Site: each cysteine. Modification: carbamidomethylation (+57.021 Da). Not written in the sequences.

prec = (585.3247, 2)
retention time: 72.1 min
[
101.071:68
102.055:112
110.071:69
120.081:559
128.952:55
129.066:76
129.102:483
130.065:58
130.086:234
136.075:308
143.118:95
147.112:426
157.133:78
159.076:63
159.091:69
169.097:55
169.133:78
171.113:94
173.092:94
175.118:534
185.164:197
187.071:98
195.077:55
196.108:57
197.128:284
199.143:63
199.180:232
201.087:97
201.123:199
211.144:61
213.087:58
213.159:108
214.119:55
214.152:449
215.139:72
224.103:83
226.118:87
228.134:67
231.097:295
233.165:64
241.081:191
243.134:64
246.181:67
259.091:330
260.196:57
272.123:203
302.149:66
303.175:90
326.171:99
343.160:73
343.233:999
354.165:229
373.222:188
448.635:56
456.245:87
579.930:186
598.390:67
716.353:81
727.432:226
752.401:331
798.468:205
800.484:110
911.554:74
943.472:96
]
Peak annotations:
102.055 a1
129.102 y1-H2O
130.086 y1-NH3
147.112 y1
231.097 a2
241.081 b2-H2O
246.181 y2
259.091 b2
272.123 internal AEA
343.160 internal AEAA
343.233 y3
354.165 b3-H2O
598.390 y6
727.432 y7
798.468 y8
911.554 y9
ID: EELAEAAIPVK, 99%
Mods: none; Chemical formula: C52H88N12O18; Calculated monoisotopic mass: 1168.6340 Da; Precursor mass error: +0.8 ppm; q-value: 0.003; Measured neutral mass: 1168.635 Da

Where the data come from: The proteins underwent trypsin digestion. Analysis was carried out on Q Exactive HF.